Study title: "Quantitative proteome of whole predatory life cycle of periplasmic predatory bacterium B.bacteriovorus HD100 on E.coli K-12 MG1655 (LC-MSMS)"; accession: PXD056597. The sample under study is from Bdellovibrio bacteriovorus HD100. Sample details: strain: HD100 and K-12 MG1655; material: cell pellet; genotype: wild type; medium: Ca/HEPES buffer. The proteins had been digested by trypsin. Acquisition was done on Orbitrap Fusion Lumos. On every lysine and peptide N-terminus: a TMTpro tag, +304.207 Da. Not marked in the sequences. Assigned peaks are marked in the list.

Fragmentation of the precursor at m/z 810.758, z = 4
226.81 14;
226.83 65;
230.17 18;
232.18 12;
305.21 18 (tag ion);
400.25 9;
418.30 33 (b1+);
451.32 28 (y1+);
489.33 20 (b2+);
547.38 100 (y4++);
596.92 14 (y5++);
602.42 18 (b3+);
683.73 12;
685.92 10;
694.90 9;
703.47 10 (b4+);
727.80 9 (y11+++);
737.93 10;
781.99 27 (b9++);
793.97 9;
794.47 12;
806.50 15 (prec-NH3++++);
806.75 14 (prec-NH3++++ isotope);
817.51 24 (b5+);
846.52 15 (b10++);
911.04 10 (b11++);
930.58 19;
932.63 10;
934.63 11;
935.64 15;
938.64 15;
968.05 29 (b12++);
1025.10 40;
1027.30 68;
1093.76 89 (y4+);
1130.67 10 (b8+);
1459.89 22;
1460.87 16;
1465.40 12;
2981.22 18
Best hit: LALTNLEAKEENLVPLKK
Est. probability: 0.99
Close rivals: n/a
Monoisotopic mass: 3239.0011 Da
Bond coverage: 14 of 17
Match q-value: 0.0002
Source protein: Uncharacterized protein (Bd0739, Q6MPV1)
Protein positions: 429-446
Measured neutral mass: 3239.003 Da